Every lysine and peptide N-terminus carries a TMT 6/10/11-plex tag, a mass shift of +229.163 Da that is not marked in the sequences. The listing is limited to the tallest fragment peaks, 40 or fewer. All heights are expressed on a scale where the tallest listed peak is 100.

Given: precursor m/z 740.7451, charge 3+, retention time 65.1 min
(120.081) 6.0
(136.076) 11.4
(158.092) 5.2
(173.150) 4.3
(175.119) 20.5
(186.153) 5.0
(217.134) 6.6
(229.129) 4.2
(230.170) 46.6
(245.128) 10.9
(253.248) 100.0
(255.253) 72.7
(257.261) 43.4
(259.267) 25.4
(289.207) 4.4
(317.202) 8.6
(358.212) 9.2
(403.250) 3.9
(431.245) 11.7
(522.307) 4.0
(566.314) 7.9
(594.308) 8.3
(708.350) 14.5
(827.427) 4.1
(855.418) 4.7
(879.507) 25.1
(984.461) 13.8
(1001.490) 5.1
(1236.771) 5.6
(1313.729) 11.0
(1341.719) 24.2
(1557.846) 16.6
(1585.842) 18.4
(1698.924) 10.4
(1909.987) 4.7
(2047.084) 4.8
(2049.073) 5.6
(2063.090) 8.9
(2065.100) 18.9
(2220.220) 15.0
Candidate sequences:
  SNYNFEKPFLYLAR	firm, 99%
Modifications: only the fixed ones; Chemical formula: C100[13C]8H160N22[15N]2O26; Precursor error: -0.4 ppm; Share of listed intensity explained: 50%; Cleavages seen: 10 of 13; Neutral mass: 2219.213 Da; Order taken from the database: P8-F9, Y11-A13
Peak annotations: 230.170 -> tag ion; 879.507 -> y7; 1341.719 -> b7; 175.119 -> y1; 1585.842 -> b9; 1557.846 -> a9; 2220.220 -> precursor; 708.350 -> b4; 984.461 -> b6; 431.245 -> b2; 136.076 -> imm(Y); 1313.729 -> a7; 1698.924 -> b10; 358.212 -> PFL internal; 317.202 -> b1; 594.308 -> b3; 566.314 -> a3; 120.081 -> imm(F); 1236.771 -> y8; 158.092 -> y1-17; 855.418 -> b5; 289.207 -> a1; 229.129 -> y2-17; 827.427 -> a5; 522.307 -> y4; 403.250 -> a2

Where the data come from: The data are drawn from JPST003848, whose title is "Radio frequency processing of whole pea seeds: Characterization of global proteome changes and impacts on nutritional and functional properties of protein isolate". Sample organism: Lathyrus oleraceus subsp. oleraceus. Experimental condition: material: seed protein isolate. Cleaved with trypsin. Instrument = Q Exactive.